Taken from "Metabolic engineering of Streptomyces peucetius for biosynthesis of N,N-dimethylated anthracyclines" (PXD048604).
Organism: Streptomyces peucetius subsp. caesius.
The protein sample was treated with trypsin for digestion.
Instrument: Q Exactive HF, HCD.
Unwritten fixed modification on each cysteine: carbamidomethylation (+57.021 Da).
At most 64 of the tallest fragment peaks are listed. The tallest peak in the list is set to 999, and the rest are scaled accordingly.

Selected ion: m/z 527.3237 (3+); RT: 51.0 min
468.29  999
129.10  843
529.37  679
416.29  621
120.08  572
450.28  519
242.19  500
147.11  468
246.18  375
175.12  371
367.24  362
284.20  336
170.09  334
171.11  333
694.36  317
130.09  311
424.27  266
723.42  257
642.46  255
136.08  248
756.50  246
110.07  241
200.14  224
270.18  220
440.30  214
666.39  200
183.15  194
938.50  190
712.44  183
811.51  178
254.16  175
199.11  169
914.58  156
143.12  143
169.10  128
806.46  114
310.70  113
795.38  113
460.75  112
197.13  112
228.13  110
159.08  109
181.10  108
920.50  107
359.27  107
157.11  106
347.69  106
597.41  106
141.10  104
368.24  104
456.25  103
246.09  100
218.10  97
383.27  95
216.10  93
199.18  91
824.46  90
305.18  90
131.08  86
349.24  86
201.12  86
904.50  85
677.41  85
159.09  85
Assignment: RPLTPTGTNLLGLVK - very strong
Modifications: none
Elemental formula: C71H126N20O20
Theoretical neutral mass: 1578.9457 Da
Cleavages seen: 12 of 14
Measured neutral mass: 1578.949 Da
Assigned peaks: 468.29 [b4] | 129.10 [y1-H2O] | 529.37 [y5] | 416.29 [y4] | 450.28 [b4-H2O] | 147.11 [y1] | 246.18 [y2] | 175.12 [b3-H2O++] | 367.24 [b3] | 284.20 [internal LLG] | 171.11 [internal LG] | 130.09 [y1-NH3] | 723.42 [b7] | 642.46 [y6] | 756.50 [y7] | 200.14 [internal NL-CO] | 270.18 [internal GLV] | 440.30 [a4] | 666.39 [b6] | 938.50 [b9] | 254.16 [b2] | 199.11 [internal TP] | 914.58 [y9] | 143.12 [internal LG-CO] | 806.46 [b8-H2O] | 460.75 [b9-H2O++] | 228.13 [internal NL] | 159.08 [internal TG] | 181.10 [internal TP-H2O] | 920.50 [b9-H2O] | 359.27 [y3] | 383.27 [internal LGLV] | 216.10 [internal TN] | 824.46 [b8] | 131.08 [internal TG-CO] | 349.24 [b3-H2O]